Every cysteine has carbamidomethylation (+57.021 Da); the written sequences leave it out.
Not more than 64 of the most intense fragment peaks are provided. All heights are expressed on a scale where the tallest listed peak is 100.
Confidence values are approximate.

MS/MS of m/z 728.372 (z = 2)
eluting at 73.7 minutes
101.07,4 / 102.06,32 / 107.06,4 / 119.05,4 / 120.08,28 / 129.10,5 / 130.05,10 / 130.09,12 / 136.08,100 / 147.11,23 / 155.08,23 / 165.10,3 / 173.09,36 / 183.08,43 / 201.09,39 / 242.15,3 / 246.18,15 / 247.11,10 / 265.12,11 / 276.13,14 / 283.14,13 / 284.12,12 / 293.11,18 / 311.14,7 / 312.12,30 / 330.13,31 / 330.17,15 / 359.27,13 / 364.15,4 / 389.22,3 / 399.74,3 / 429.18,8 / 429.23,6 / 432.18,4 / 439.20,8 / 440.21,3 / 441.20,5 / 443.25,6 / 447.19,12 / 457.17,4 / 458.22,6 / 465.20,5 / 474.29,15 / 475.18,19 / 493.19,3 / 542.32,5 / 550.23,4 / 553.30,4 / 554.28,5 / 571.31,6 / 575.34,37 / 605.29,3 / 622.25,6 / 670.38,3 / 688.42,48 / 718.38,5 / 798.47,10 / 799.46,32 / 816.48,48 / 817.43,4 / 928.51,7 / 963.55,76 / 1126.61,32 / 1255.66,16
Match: EAEYFQLTDLVK [very high]
Explained intensity: 85%; Bonds covered: 10 of 11; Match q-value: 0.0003; Measured neutral mass: 1454.729 Da; Order not fixed by the main ion series: E1-A2
Peak labels:
- y1, 147.11
- y2, 246.18
- y3, 359.27
- y4, 474.29
- y5, 575.34
- y6, 688.42
- y7, 816.48
- y8, 963.55
- y9, 1126.61
- y10, 1255.66
- b2, 201.09
- b3, 330.13
- b4, 493.19
- y1-H2O, 129.10
- y1-NH3, 130.09
- y7-H2O, 798.47
- y7-NH3, 799.46
- y7-H2O 2+, 399.74
- b2-H2O, 183.08
- b3-H2O, 312.12
- b4-H2O, 475.18
- b5-H2O, 622.25
- a1, 102.06
- a2, 173.09
- a4, 465.20
- internal QL, 242.15
- internal EY-CO, 265.12
- internal FQ, 276.13
- internal YF-CO, 283.14
- internal EY, 293.11
- internal YF, 311.14
- internal LTD, 330.17
- internal AEY, 364.15
- internal FQL, 389.22
- internal TDLV, 429.23
- internal YFQ, 439.20
- internal LTDL, 443.25
- internal QLTD, 458.22
- imm(Q), 101.07
- imm(F), 120.08
- imm(Y), 136.08

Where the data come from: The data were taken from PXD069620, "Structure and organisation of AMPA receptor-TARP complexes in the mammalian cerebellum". Source organism: Sus scrofa domesticus. Sample conditions: material: cerebellar synaptosome AMPA receptor complexes; treatment: GluA4 nanobody (Nb74) pull-down. The digesting enzyme was trypsin. Spectra were acquired by HCD fragmentation; the instrument was Q Exactive Plus.